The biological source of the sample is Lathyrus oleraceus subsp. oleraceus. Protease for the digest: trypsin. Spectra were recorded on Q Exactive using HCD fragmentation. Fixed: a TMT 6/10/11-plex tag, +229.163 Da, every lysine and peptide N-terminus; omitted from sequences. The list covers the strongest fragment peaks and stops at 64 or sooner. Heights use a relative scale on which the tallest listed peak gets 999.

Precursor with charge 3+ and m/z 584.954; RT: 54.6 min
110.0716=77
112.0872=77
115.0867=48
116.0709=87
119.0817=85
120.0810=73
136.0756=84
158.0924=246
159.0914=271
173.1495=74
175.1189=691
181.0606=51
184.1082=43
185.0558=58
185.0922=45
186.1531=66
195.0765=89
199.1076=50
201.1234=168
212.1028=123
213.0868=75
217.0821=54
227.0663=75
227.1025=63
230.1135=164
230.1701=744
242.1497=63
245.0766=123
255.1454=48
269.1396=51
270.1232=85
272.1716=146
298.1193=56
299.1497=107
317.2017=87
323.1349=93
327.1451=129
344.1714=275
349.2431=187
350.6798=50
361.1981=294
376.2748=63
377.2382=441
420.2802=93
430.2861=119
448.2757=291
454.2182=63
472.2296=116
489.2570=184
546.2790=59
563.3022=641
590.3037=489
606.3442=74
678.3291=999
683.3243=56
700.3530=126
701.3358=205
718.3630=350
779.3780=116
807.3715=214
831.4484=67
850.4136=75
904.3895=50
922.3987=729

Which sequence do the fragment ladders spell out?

The precursor at m/z 584.954 with charge 3+ has a neutral mass of 1751.840 Da.

y ions in order from the C-terminus, measured from water plus a proton (19.018):
y1 175.1189: +156.1011 = R
y2 361.1981: +186.0792 = W
y3 489.2570: +128.0589 = Q
y4 590.3037: +101.0467 = T
y5 718.3630: +128.0593 = Q
y6 831.4484: +113.0854 = L/I
The gap from the last y ion to the whole peptide (MH+) is 921.40, which corresponds to a gap that this step does not resolve

b ladder as read from the N-terminus, with a proton (1.007) as the base:
b1 377.2382: +376.2309 = F with the terminal +229.16
b2 448.2757: +71.0375 = A
b3 563.3022: +115.0265 = D
b4 678.3291: +115.0269 = D
b5 807.3715: +129.0424 = E
b6 922.3987: +115.0272 = D

The peptide comes out as FADDEDLQTQWR, calculated mass 1751.832 Da. These steps cannot tell L from I.

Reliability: almost certain
Fragment assignments: 175.1189 y1+, 361.1981 y2+, 489.2570 y3+, 590.3037 y4+, 718.3630 y5+, 831.4484 y6+, 377.2382 b1+, 448.2757 b2+, 563.3022 b3+, 678.3291 b4+, 807.3715 b5+, 922.3987 b6+, 158.0924 y1-NH3+, 344.1714 y2-NH3+, 472.2296 y3-NH3+, 700.3530 y5-H2O+, 701.3358 y5-NH3+, 350.6798 y5-H2O++, 904.3895 b6-H2O+, 349.2431 a1+, 420.2802 a2+, 779.3780 a5+, 212.1028 internal QT-H2O, 217.0821 internal DE-CO, 227.0663 internal DE-H2O, 230.1135 internal QT, 242.1497 internal LQ, 245.0766 internal DE, 112.0872 imm. R-NH3, 120.0810 imm. F, 159.0914 imm. W, 230.1701 whole tag